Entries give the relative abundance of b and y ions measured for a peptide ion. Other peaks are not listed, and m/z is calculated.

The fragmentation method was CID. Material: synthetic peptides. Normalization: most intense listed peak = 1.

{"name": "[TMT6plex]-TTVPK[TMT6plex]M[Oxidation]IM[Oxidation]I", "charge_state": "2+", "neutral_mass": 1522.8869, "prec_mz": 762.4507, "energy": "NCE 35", "m_z": [1245.764,1193.683,1132.680,1092.636,993.567,985.645,896.515,696.903,628.387,623.386,566.844,546.822,539.257,531.334,497.287,493.326,432.266,331.218,279.137], "I": [0.020,0.110,0.030,0.100,0.960,0.060,0.010,0.760,0.010,0.640,0.170,0.010,0.010,1.000,0.020,0.150,0.330,0.160,0.020], "ion": ["b7","y8","b6","y7","y6","b5","y5","b8++","b4","b7++","b6++","y7++","y4","b3","y6++","b5++","b2","b1","y2"]}

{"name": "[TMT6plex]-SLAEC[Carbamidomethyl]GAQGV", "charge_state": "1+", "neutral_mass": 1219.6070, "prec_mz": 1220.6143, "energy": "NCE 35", "m_z": [1103.535,1046.514,918.455,904.419,847.418,791.335,790.397,630.366,591.255,501.323,430.286], "I": [0.310,1.000,0.520,0.020,0.240,0.010,0.180,0.310,0.010,0.130,0.080], "ion": ["b9","b8","b7","y9","b6","y8","b5","b4","y6","b3","b2"]}

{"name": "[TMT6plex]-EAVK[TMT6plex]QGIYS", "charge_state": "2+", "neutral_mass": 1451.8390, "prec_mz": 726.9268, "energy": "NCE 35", "m_z": [1184.740,1094.641,1071.656,1023.604,1014.635,924.535,886.576,674.405,592.874,567.277,536.332,529.318,507.821,443.792,430.250,359.213], "I": [0.020,0.090,0.020,0.040,0.020,0.120,0.050,0.830,1.000,0.020,0.400,0.080,0.180,0.070,0.080,0.080], "ion": ["b7","y8","b6","y7","b5","y6","b4","b8++","b7++","y5","b6++","b3","b5++","b4++","b2","b1"]}

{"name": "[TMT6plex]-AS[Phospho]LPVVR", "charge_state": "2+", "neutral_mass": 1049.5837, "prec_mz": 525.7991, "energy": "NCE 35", "m_z": [876.479,777.411,750.391,678.343,583.393,581.290,470.309,468.206,375.699,373.256,301.207,274.187,175.119], "I": [0.220,0.170,0.050,0.010,0.840,0.080,0.570,1.000,0.010,0.030,0.100,0.080,0.220], "ion": ["b6","b5","y6","b4","y5","b3","y4","b2","y6++","y3","b1","y2","y1"]}

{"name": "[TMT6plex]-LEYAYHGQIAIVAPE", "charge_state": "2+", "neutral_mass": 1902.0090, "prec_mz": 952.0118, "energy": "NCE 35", "m_z": [1658.910,1587.873,1560.769,1488.805,1375.721,1304.684,1191.600,1063.541,1006.520,897.504,878.485,869.461,829.959,794.440,780.888,744.906,716.367,712.424,706.397,688.364,652.845,635.360,596.303,532.274,343.254,316.150], "I": [0.030,0.020,0.270,0.020,0.030,0.040,0.020,0.020,0.040,0.020,0.110,0.090,0.650,1.000,0.530,0.830,0.020,0.010,0.040,0.740,0.320,0.020,0.120,0.020,0.100,0.020], "ion": ["b13","b12","y14","b11","b10","b9","b8","b7","b6","y9","b14++","b5","b13++","b12++","y14++","b11++","y13++","y7","b4","b10++","b9++","b3","b8++","b7++","b1","y3"]}

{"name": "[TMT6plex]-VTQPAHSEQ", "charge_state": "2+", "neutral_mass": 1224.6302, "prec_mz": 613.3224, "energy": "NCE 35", "m_z": [950.526,897.406,863.494,726.435,668.300,655.398,571.247,558.345,540.288,500.210,475.766,432.250,430.286,363.151,329.239], "I": [0.060,0.030,0.250,0.630,0.210,0.030,0.040,0.340,1.000,0.180,0.440,0.480,0.040,0.030,0.050], "ion": ["b7","y8","b6","b5","y6","b4","y5","b3","b8++","y4","b7++","b6++","b2","y3","b1"]}

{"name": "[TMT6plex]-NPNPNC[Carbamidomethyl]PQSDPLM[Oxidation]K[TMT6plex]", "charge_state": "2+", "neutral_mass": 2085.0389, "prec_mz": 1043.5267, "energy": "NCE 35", "m_z": [1742.840,1531.745,1353.605,1320.649,1238.578,1160.618,1151.547,926.435,871.924,848.475,766.405,733.448,555.309,376.276,344.213], "I": [0.038,0.077,1.000,0.038,0.038,0.192,0.038,0.192,0.154,0.038,0.192,0.846,0.231,0.077,0.115], "ion": ["y13","y11","b10","y9","b9","y8","b8","b6","y13++","y5","b5","y4","b3","y1","b1"]}

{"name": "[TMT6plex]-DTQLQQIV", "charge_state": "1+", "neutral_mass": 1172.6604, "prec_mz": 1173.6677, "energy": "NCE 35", "m_z": [1056.589,943.505,829.478,815.446,687.387,574.303,446.245,345.197], "I": [0.830,1.000,0.020,0.600,0.330,0.300,0.050,0.030], "ion": ["b7","b6","y7","b5","b4","b3","b2","b1"]}

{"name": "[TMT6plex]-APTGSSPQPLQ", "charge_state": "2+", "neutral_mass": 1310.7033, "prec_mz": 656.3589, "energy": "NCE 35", "m_z": [1165.641,1052.557,1011.511,955.505,813.410,756.389,730.393,669.357,643.361,582.325,556.329,499.308,485.272,398.260,357.213,301.207,260.160], "I": [0.250,0.010,0.070,1.000,0.030,0.010,0.410,0.050,0.080,0.490,0.030,0.060,0.020,0.010,0.550,0.070,0.020], "ion": ["b10","b9","y10","b8","y8","y7","b6","y6","b5","y5","b4","b3","y4","b2","y3","b1","y2"]}

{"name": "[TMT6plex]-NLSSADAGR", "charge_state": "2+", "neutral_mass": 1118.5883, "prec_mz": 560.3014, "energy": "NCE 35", "m_z": [945.484,888.462,817.425,776.390,702.398,663.306,631.361,576.274,544.329,489.242,457.297,418.204,344.213,303.178,175.119], "I": [0.080,0.050,1.000,0.060,0.040,0.090,0.030,0.020,0.090,0.020,0.070,0.020,0.070,0.740,0.100], "ion": ["b8","b7","b6","y8","b5","y7","b4","y6","b3","y5","b2","y4","b1","y3","y1"]}

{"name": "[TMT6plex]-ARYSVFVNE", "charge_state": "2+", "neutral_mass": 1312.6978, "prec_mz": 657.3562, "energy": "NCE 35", "m_z": [1166.652,1052.609,1013.505,953.541,806.472,707.404,620.372,607.309,583.830,526.808,508.240,507.256,477.274,457.308,403.740,361.172,354.206,301.207,262.103], "I": [0.020,0.210,0.020,0.170,0.090,0.020,0.030,0.030,1.000,0.410,0.030,0.010,0.300,0.030,0.030,0.020,0.020,0.010,0.060], "ion": ["b8","b7","y8","b6","b5","b4","b3","y5","b8++","b7++","y4","y8++","b6++","b2","b5++","y3","b4++","b1","y2"]}

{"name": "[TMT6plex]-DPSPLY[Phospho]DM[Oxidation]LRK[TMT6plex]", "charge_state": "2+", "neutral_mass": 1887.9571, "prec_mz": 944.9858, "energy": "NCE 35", "m_z": [1544.775,1513.696,1447.722,1360.690,1357.595,1263.637,1244.511,1097.475,982.448,907.523,792.496,772.891,757.352,739.419,724.365,680.849,532.377,529.282,442.250,376.276,345.197], "I": [0.290,0.030,0.070,0.030,0.010,0.010,0.010,0.190,0.010,0.030,0.190,1.000,0.040,0.020,0.540,0.040,0.010,0.060,0.010,0.050,0.360], "ion": ["y10","b10","y9","y8","b9","y7","b8","b7","b6","y5","y4","y10++","b10++","b5","y9++","y8++","y2","b3","b2","y1","b1"]}